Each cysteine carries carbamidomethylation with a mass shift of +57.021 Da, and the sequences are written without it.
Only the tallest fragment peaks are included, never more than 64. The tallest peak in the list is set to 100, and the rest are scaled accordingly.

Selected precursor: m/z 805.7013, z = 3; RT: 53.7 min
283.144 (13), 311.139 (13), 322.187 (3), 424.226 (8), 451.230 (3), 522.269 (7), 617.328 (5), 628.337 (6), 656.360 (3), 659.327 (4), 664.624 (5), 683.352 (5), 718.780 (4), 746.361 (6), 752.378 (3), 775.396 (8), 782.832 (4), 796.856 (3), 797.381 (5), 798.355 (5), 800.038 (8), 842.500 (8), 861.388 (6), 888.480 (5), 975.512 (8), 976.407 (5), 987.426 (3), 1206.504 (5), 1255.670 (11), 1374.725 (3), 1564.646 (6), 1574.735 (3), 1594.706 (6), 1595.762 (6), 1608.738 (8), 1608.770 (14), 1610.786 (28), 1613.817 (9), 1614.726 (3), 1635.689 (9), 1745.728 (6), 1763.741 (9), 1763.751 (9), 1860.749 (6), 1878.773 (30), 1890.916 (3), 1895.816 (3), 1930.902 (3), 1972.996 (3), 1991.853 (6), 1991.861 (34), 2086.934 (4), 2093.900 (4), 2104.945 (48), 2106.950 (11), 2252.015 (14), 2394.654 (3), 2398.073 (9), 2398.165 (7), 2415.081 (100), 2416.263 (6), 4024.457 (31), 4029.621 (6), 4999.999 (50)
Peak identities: {"322.187": "y(2)", "451.230": "y(3)", "522.269": "y(4)", "659.327": "y(5)", "746.361": "y(6)", "861.388": "y(7)", "976.407": "y(8)", "1206.504": "y(10)", "718.780": "y(12)^2", "1564.646": "y(13)", "782.832": "y(13)^2", "1635.689": "y(14)", "1763.751": "y(15)", "1878.773": "y(16)", "1991.861": "y(17)", "664.624": "y(17)^3", "2104.945": "y(18)", "2252.015": "y(19)", "311.139": "b(2)", "424.226": "b(3)", "2093.900": "b(18)", "1745.728": "y(15)-H2O", "1860.749": "y(16)-H2O", "987.426": "y(17)-H2O^2", "2086.934": "y(18)-H2O", "283.144": "a(2)", "2415.081": "parent"}
Suggested sequence: YFILDQAKDDTEDDSHAEFR
How sure: secure, 99%
Mass error: +6.5 ppm; Cleavages seen: 16 of 19; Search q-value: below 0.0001; Precursor neutral mass: 2414.082 Da; Order taken from the database: T11-E12, F19-R20

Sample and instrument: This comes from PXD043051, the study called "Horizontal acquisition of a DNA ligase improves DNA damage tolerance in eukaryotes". The sample analysed here came from Adineta vaga. Sample details: material: whole animal soluble protein extract. Proteins were cut into peptides with trypsin. Tandem mass spectra were obtained on timsTOF Pro.